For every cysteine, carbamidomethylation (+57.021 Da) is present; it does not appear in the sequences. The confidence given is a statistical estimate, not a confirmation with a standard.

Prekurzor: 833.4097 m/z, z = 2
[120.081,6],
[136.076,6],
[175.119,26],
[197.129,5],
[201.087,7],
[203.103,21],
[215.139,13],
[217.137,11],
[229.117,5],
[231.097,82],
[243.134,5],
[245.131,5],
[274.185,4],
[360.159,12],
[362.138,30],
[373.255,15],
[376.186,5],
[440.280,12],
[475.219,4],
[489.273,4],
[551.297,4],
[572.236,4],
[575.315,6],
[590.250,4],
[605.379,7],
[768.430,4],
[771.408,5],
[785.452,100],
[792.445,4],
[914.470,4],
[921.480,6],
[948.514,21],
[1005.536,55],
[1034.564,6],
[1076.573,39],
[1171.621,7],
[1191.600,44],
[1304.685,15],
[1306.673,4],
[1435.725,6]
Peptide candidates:
- TEMLDAGYPLSDVVR [almost certain, 99%]
Calculated mass: 1664.8080 Da
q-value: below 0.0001
Protein: 2-phospho-L-lactate transferase (FRAAL1260, Q0RR99)
Species: Frankia alni
Precursor neutral mass: 1664.805 Da
Order not fixed by the main ion series: T1-E2, P9-L10, S11-D12
Explained peaks: 136.076 Imm-Y, 175.119 y1, 203.103 a2, 217.137 int(ML-CO), 229.117 int(LD), 231.097 b2, 245.131 int(ML), 274.185 y2, 360.159 int(MLD), 362.138 b3, 373.255 y3, 475.219 b4, 572.236 b5-H2O, 575.315 y5, 590.250 b5, 768.430 y7-NH3, 785.452 y7, 948.514 y8, 1005.536 y9, 1076.573 y10, 1191.600 y11, 1304.685 y12, 1435.725 y13

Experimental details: The sample analysed here came from Frankia alni ACN14a. Experimental condition: strain: ACN14a. The protease used was trypsin. Acquisition instrument: Q Exactive.